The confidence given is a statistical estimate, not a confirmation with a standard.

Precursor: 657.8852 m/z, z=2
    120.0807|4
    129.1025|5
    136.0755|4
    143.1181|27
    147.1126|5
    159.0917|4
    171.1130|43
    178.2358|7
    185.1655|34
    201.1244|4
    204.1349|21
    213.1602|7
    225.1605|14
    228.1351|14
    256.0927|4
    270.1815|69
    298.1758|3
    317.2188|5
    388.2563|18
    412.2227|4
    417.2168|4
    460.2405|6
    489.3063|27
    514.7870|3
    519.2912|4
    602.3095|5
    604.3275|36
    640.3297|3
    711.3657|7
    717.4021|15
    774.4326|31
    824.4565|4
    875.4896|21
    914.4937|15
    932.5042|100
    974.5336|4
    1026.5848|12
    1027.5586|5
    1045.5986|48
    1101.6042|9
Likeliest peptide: GIVIGTGLN(+0.98)TAIGK (prob. 99%)
Molecular formula: C58H103N15O19; Explained intensity: 81%; Cleavages seen: 12 of 13; From protein: Calcium-transporting ATPase (LOC113491725, A0A7E5V8N1); Location: 221-234; Measured neutral mass: 1313.756 Da
Fragment assignments: 147.1126 y1+ +K, 204.1349 y2+ +G, 317.2188 y3+ +I, 388.2563 y4+ +A, 489.3063 y5+ +T, 604.3275 y6+ +N(+0.98), 717.4021 y7+ +L, 774.4326 y8+ +G, 875.4896 y9+ +T, 932.5042 y10+ +G, 1045.5986 y11+ +I, 171.1130 b2+ +GI, 270.1815 b3+ +V, 129.1025 y1-H2O+, 914.4937 y10-H2O+, 514.7870 y11-NH3++, 143.1181 a2+, 185.1655 int. IV-CO, 213.1602 int. IV

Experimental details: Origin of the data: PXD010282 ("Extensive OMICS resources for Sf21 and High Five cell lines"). Species in the dataset: Spodoptera frugiperda and Trichoplusia ni. The sample: strain: High Five; material: cells; extract: tryptic peptides, high pH reversed-phase prefractionated; method: MaxQuant Andromeda peak list, HCD FTMS. Protease used: trypsin. Charge deconvolution was applied to those fragments whose charge was readable.